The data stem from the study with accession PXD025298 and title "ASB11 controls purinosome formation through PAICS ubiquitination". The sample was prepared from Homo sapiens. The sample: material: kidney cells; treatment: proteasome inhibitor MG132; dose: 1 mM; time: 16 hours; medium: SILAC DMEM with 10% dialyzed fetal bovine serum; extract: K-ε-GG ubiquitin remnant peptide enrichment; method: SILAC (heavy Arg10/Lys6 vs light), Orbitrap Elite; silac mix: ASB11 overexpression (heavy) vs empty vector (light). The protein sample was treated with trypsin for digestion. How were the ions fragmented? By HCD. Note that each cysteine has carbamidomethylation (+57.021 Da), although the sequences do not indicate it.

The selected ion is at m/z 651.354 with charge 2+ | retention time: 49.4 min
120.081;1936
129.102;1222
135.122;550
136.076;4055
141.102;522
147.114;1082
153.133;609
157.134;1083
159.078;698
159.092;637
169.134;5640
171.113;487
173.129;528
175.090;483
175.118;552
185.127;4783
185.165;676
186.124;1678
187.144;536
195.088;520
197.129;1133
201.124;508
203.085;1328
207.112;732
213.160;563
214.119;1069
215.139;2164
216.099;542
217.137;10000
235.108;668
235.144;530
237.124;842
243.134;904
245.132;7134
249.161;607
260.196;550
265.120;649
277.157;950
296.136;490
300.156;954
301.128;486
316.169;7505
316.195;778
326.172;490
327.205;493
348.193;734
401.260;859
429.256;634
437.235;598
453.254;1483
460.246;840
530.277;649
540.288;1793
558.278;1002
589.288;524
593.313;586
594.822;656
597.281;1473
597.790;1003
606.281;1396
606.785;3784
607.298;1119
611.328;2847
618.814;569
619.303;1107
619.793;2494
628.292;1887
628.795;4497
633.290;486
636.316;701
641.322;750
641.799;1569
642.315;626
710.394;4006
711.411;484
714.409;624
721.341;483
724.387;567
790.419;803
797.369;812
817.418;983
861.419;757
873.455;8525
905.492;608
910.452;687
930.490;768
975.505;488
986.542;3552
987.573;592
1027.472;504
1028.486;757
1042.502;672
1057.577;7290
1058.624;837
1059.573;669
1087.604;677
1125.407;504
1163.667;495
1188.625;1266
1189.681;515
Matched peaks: {"153.133": "y1", "316.195": "y2", "453.254": "y3", "540.288": "y4", "611.328": "y5", "710.394": "y6", "873.455": "y7", "437.235": "y7++", "1057.577": "y9", "1188.625": "y10", "594.822": "y10++", "245.132": "b2", "316.169": "b3", "429.256": "b4", "135.122": "y1-H2O", "593.313": "y5-H2O", "217.137": "a2", "401.260": "a4", "157.134": "int. AL-CO", "159.078": "int. AS", "171.113": "int. VA", "175.090": "int. MA-CO", "185.127": "int. AL", "203.085": "int. MA", "249.161": "int. LY-CO", "277.157": "int. LY", "296.136": "int. ASH", "301.128": "int. HY", "348.193": "int. ALY", "136.076": "Y immonium"}
Peptide call: LMALYVASHYK[Label:13C(6)]
Certainty: high
PTMs: a heavy SILAC label on K11 | Elemental formula: C55[13C]6H94N14O15S | Share of listed intensity explained: 50% | Protein match: RNA cytidine acetyltransferase (NAT10, Q9H0A0) | Taxon: Homo sapiens | Measured neutral mass: 1300.693 Da | Stretches of unproven order: none